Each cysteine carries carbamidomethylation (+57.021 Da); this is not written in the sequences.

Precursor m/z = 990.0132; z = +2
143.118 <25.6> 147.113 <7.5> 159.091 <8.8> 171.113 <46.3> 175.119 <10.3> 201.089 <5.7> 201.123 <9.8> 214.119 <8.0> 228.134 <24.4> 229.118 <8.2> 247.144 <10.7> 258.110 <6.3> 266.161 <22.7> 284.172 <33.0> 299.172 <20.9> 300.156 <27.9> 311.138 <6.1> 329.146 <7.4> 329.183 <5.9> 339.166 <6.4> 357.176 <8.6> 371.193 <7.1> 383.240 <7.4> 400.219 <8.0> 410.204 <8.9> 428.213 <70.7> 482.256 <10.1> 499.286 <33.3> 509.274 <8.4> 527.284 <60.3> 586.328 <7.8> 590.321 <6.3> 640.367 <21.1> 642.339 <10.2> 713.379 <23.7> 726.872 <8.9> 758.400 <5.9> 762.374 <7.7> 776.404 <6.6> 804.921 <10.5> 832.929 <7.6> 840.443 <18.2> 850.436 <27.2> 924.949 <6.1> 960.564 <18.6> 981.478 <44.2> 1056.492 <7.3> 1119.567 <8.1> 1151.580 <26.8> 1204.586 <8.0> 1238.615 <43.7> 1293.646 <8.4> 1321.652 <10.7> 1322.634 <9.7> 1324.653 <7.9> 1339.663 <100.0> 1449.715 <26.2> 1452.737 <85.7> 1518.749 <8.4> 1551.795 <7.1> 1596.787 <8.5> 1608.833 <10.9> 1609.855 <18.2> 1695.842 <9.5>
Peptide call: AVEAGVITSGIMHACVVHK
Reliability: very high
PTMs: only the fixed ones
Elemental formula: C85H143N25O25S2
Precursor mass error: -0.5 ppm
Matched intensity: 78%
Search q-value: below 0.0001
Protein match: LOR/SDH bifunctional enzyme conserved domain-containing protein (MXAN_0421, Q1DF81)
Organism: Myxococcus xanthus
Measured neutral mass: 1978.012 Da
Annotated peaks: 1339.663 [y12], 1452.737 [y13], 428.213 [b5], 527.284 [b6], 171.113 [b2], 981.478 [y8], 1238.615 [y11], 499.286 [a6], 284.172 [y2], 300.156 [b3], 850.436 [y7], 1151.580 [y10], 143.118 [a2], 228.134 [int AGV], 713.379 [y6], 266.161 [y2-H2O], 640.367 [b7], 840.443 [y16++], 1608.833 [y15], 1321.652 [y12-H2O], 804.921 [y15++], 642.339 [y5], 201.123 [int VE-CO], 1322.634 [y12-NH3], 1695.842 [b17], 410.204 [b5-H2O], 726.872 [y13++], 357.176 [int VEAG], 1596.787 [b16], 509.274 [b6-H2O], 229.118 [int VE], 400.219 [a5], 147.113 [y1], 383.240 [y3], 371.193 [b4], 776.404 [y14++], 258.110 [int EAG], 201.089 [int EA]

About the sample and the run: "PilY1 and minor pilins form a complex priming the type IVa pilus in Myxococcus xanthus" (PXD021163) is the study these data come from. This sample is of Myxococcus xanthus DK 1622 origin. The study asks how PilY1 and four minor pilins contribute to type IVa pilus extension in Myxococcus xanthus. Label-free proteomics was used on whole-cell extracts of cells grown on CTT agar and on pull-downs of tagged PilY1.3 or PilW3 against tagged GFP controls, to find interaction partners within the pilus machine. The sample: strain: DK1622 derivative. The protease used was trypsin. Spectra from Q Exactive.